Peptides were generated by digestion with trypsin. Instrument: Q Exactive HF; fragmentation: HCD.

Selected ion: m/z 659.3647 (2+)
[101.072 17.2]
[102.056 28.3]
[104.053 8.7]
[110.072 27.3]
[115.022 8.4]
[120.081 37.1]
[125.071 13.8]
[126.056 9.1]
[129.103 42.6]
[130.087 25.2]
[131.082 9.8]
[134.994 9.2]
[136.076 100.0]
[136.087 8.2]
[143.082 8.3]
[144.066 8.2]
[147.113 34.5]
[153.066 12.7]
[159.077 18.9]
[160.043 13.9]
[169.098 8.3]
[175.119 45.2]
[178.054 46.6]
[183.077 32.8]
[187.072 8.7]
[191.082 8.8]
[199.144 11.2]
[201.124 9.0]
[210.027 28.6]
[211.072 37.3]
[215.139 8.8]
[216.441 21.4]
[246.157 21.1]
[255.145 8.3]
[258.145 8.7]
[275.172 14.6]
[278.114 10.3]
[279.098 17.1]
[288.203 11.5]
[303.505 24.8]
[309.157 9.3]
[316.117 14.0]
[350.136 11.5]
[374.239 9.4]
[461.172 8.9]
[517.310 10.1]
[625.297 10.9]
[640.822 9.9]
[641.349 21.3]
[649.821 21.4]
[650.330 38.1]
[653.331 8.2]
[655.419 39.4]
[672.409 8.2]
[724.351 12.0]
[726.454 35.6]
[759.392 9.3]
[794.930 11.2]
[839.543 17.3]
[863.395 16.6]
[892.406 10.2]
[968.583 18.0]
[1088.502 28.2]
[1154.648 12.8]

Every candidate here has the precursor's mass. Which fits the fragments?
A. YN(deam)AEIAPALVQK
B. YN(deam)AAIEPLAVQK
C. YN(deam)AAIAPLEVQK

The answer is A. b and y ions that find a matching peak: 10 for A, 8 for B and 7 for C.

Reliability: 90%
Fragment assignments:
101.07,immonium Q
102.06,immonium E
129.10,y(1)-H2O
130.09,y(1)-NH3
136.08,immonium Y
147.11,y(1)
258.15,y(2)-NH3
275.17,y(2)
279.10,b(2)
316.12,int N(deam)AE
350.14,b(3)
374.24,y(3)
461.17,b(4)-H2O
655.42,y(6)
726.45,y(7)
839.54,y(8)
968.58,y(9)
1154.65,y(11)